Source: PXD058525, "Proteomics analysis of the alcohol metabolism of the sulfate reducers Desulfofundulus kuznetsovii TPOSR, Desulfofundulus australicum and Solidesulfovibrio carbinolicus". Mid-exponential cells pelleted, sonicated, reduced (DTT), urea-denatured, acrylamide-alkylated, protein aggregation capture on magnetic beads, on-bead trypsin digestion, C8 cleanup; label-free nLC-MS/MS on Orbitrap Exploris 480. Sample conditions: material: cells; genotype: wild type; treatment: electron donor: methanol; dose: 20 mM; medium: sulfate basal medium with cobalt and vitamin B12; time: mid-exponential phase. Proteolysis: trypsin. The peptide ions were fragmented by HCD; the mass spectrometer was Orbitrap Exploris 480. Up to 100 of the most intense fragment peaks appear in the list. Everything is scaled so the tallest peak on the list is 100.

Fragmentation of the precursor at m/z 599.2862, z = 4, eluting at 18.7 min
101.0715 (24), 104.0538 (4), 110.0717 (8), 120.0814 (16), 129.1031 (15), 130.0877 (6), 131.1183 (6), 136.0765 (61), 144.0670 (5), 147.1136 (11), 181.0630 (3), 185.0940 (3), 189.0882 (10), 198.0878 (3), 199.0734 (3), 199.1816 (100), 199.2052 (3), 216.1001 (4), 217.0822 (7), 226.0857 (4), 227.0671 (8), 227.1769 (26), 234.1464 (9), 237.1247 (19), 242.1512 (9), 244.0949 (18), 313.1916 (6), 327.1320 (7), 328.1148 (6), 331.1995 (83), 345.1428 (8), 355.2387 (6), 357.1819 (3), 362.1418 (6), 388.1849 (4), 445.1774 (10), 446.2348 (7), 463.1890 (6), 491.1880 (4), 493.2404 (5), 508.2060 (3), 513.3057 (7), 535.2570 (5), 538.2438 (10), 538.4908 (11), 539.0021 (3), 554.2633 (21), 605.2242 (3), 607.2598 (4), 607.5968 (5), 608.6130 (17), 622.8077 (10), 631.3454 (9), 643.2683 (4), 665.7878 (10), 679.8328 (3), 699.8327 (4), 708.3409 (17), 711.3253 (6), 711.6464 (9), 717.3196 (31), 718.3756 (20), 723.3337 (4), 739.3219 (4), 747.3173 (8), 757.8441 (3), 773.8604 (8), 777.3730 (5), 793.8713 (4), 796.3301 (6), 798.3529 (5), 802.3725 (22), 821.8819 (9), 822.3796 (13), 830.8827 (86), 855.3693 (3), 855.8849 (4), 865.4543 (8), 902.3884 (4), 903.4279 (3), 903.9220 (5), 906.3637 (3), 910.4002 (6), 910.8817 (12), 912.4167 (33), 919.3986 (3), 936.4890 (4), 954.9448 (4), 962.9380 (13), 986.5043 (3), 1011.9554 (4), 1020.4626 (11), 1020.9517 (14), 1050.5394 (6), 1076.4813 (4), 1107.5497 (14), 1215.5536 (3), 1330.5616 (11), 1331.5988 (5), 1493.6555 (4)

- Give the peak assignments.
  immonium Q = 101.0715, immonium M = 104.0538, immonium H = 110.0717, immonium F = 120.0814, y1-H2O = 129.1031, y1-NH3 = 130.0877, immonium Y = 136.0765, y1 = 147.1136, int(PS) = 185.0940, int(DT-CO) = 189.0882, int(DT-H2O) = 199.0734, a2 = 199.1816, int(QD-CO) = 216.1001, int(DT) = 217.0822, b2 = 227.1769, y2 = 234.1464, int(IQ) = 242.1512, int(QD) = 244.0949, y3-H2O = 313.1916, int(QDT-H2O) = 327.1320, y3 = 331.1995, int(QDT) = 345.1428, b3 = 355.2387, int(IQD) = 357.1819, int(SGKD) = 388.1849, int(QDTY) = 508.2060, y17^3+ = 535.2570, y18^3+ = 554.2633, y19^3+ = 608.6130, y13^2+ = 622.8077, y6 = 631.3454, y14^2+ = 679.8328, y15-NH3^2+ = 699.8327, y15^2+ = 708.3409, y7 = 718.3756, y22^3+ = 723.3337, y16^2+ = 773.8604, y17-NH3^2+ = 793.8713, y17^2+ = 802.3725, y18-H2O^2+ = 821.8819, y18-NH3^2+ = 822.3796, y18^2+ = 830.8827, y8 = 865.4543, b19-NH3^2+ = 902.3884, y19^2+ = 912.4167, y9 = 936.4890, y20^2+ = 962.9380, y21^2+ = 1020.4626, y11 = 1050.5394, y12 = 1107.5497

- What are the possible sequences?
  IIQDTYGGMGNHGGGAFSGKDPSK (prob. 99%)

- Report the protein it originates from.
  S-adenosylmethionine synthase (metK, A0A4P6HGM5, Solidesulfovibrio carbinolicus), residues 251 to 274.

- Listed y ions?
  y1, y2, y3, y6, y7, y8, y9, y11, y12, y13, y14, y15, y16, y17, y18, y19, y20, y21 and y22.

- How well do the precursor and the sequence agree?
  Using the theoretical m/z of 599.2840, one obtains an error of +3.6 ppm.

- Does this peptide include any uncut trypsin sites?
  missed=1; after K20.